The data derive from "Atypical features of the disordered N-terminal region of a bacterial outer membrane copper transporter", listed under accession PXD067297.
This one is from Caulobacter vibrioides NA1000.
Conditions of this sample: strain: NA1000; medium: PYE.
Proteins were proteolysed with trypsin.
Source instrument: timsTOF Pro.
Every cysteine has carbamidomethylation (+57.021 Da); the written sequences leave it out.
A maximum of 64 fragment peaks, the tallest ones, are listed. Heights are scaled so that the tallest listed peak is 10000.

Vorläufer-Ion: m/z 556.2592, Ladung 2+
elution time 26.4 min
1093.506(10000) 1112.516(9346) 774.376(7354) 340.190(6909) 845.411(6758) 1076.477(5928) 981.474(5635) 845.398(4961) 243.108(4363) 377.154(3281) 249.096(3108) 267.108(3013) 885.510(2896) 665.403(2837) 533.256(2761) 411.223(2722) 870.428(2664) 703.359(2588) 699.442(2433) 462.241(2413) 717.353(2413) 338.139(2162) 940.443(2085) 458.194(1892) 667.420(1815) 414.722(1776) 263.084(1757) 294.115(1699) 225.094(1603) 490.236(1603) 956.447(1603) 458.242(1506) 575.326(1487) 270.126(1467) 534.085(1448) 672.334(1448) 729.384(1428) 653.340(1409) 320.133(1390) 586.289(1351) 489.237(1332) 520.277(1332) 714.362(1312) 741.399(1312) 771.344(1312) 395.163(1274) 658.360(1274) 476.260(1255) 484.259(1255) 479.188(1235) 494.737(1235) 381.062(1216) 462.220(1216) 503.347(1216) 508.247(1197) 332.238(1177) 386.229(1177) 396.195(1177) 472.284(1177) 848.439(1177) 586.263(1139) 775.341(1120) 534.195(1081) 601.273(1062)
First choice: EHAGLFDVSH
Est. probability: 99%
Modifications: none; Molecular formula: C49H70N14O16; Calculated monoisotopic mass: 1110.5094 Da; Error: -5.0 ppm; Explained intensity: 26%; Bond coverage: 6 of 9; Taxon: Caulobacter vibrioides; Neutral mass: 1110.504 Da
Labelled peaks: 225.09 -> y2-H2O, 243.11 -> y2, 249.10 -> b2-H2O, 267.11 -> b2, 320.13 -> b3-H2O, 377.15 -> b4-H2O, 395.16 -> b4, 490.24 -> b5-H2O, 508.25 -> b5, 586.26 -> y5-H2O, 717.35 -> y6, 774.38 -> y7, 845.41 -> y8, 956.45 -> b9